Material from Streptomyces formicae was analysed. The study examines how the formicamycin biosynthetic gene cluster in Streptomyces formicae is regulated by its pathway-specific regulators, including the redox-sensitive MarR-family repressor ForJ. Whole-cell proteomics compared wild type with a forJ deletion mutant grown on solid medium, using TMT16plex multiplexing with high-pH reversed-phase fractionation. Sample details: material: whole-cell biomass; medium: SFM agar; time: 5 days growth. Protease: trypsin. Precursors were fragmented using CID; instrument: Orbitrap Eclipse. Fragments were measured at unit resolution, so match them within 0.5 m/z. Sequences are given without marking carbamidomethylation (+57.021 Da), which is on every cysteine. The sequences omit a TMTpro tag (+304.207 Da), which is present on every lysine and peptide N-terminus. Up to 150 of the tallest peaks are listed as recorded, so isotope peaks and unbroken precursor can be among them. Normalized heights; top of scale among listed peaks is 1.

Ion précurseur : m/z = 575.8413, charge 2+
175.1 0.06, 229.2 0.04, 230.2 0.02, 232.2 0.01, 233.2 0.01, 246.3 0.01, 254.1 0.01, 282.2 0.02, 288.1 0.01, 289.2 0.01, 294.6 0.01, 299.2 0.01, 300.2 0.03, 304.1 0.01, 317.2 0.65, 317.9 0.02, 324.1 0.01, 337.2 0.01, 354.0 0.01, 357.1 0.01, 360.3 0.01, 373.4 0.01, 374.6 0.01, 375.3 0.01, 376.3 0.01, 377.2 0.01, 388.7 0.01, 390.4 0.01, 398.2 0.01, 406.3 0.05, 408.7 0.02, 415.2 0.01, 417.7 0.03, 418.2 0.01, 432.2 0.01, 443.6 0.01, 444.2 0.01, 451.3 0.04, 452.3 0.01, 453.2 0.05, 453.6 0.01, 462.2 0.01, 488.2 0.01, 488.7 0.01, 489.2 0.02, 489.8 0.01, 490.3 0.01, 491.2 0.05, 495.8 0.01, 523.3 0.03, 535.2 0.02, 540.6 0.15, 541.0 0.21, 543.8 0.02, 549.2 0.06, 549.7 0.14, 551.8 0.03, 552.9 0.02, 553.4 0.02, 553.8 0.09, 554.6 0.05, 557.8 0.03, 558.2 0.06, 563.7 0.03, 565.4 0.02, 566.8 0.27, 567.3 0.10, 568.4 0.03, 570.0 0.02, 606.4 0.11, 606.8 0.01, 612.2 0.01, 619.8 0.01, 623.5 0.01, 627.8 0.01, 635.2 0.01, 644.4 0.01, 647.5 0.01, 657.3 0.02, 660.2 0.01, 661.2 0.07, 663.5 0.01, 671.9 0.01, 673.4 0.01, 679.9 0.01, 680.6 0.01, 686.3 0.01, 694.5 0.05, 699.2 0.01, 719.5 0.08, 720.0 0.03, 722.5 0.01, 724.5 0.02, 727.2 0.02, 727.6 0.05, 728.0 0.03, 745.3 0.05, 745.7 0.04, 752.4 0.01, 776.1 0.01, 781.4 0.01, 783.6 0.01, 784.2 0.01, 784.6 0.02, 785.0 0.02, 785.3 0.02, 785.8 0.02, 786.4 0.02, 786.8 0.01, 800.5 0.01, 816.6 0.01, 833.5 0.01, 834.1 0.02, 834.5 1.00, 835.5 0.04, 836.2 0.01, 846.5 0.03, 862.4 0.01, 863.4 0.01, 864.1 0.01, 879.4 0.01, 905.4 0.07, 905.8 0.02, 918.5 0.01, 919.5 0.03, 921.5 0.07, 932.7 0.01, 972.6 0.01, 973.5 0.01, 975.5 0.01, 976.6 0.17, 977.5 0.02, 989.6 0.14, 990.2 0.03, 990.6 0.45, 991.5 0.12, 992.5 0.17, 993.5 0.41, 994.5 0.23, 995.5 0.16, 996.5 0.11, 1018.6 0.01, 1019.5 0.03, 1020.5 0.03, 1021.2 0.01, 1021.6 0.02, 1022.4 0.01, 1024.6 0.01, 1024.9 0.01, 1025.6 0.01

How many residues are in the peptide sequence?
It contains 8 residues.

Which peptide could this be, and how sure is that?
TTVLDAAR, probability 0.99

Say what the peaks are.
834.5 b5 | 317.2 y3 | 566.8 precursor-H2O++ | 976.6 b7 | 606.4 b3 | 719.5 b4 | 905.4 b6 | 175.1 y1 | 406.3 b1 | 229.2 y2-NH3 | 835.5 b5 13C | 300.2 y3-NH3 | 977.5 b7 13C

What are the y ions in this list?
y1 and y3.

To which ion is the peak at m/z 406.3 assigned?
Ion b1 is the peak at m/z 406.3: the first residue (T), charge 1+.

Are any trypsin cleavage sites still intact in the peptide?
None.